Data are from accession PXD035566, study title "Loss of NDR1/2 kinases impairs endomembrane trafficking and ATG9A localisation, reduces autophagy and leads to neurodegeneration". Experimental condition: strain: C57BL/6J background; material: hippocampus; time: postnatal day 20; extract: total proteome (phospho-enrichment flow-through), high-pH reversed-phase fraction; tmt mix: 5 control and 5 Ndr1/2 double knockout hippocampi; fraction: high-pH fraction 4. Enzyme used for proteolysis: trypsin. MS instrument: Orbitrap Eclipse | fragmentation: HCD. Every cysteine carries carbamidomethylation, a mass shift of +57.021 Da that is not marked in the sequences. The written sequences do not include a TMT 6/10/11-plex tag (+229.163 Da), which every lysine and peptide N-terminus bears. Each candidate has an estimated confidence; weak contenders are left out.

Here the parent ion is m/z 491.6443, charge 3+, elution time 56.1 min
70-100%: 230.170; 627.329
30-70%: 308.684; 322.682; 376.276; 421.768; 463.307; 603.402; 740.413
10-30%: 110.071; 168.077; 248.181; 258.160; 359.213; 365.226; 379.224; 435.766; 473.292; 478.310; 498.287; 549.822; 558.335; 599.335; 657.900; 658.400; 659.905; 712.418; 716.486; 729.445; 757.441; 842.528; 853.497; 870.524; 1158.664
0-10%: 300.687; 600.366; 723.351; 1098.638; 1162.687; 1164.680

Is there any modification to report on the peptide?
None to report.

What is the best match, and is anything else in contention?
ERELILNK (prob. 99%)

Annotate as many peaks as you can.
y1	376.276
y3	603.402
y4	716.486
b1	359.213
b2++	258.160
b3++	322.682
b4	757.441
b4++	379.224
b5	870.524
b5++	435.766
y2-NH3	473.292
b2-NH3	498.287
b3-NH3	627.329
b4-NH3	740.413
b5-NH3	853.497
a4	729.445
a5	842.528
cleaved tag	230.170

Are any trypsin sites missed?
1, located after R2.